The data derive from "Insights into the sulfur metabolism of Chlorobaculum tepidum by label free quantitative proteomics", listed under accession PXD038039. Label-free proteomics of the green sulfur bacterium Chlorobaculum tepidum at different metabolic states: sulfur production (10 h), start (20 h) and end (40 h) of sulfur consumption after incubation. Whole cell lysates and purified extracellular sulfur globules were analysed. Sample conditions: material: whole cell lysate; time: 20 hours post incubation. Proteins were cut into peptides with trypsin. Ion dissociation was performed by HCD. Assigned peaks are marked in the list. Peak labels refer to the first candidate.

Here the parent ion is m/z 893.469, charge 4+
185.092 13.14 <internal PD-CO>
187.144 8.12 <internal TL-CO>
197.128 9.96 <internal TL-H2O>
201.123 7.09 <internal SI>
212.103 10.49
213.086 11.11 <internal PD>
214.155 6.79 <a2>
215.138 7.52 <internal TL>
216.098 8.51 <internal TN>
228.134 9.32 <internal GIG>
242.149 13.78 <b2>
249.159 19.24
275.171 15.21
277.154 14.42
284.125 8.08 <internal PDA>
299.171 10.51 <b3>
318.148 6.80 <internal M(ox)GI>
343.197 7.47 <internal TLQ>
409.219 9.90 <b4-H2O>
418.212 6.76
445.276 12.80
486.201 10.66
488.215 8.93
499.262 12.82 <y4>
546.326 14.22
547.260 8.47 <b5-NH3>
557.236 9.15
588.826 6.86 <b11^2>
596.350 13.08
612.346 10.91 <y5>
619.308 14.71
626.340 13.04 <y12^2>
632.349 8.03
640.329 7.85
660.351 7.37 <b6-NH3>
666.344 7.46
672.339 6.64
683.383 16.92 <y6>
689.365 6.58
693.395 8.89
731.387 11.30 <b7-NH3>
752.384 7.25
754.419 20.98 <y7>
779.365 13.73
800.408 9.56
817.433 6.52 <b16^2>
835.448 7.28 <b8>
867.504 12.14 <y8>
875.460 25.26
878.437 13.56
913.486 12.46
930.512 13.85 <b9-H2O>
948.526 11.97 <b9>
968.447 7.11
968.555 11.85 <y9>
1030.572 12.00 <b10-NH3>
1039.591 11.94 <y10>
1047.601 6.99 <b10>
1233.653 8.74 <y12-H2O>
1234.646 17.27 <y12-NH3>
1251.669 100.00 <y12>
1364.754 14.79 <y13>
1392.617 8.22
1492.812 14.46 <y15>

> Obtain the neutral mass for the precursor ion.
(m/z − 1.00728) × 4 = 3569.847 Da.

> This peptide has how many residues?
Residue count: 35.

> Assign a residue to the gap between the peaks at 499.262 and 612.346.
The match is leucine or isoleucine (L/I): gap 113.084, residue mass 113.084.

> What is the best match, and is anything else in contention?
QIGQHIASIVEDGATLQM(ox)GIGAIPDATLAALTNHK [almost certain, 99%]